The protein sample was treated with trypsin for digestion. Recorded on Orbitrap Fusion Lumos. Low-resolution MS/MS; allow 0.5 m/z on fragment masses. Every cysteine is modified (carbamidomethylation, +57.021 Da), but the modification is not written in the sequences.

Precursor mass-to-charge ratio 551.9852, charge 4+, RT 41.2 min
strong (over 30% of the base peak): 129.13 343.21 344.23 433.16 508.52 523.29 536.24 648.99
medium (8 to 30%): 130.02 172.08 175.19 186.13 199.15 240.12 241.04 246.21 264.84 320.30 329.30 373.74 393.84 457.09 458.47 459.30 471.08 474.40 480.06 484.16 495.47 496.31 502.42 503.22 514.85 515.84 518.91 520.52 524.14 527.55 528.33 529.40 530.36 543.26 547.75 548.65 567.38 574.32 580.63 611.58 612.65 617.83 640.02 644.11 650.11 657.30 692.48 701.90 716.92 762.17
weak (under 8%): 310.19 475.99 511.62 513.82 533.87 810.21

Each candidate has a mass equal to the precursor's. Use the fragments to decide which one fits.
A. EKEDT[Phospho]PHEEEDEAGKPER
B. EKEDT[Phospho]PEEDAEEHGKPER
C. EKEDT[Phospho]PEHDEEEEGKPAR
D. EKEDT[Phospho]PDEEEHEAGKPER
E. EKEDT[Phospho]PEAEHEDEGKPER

Best fit: C
b and y ions matched: 19 for A, 14 for B, 22 for C, 14 for D and 17 for E.

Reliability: near certain, 99%
Matched peaks: 343.21 = y(3), 648.99 = y(11)++, 536.24 = y(14)-H3PO4+++, 433.16 = y(11)+++, 508.52 = y(13)+++, 547.75 = precursor-H2O++++, 240.12 = b(2)-H2O, 528.33 = y(5), 762.17 = y(13)++ or b(6)-H2O, 657.30 = y(6), 264.84 = y(5)++, 175.19 = y(1), 246.21 = y(2), 513.82 = y(9)-H2O++, 475.99 = y(12)+++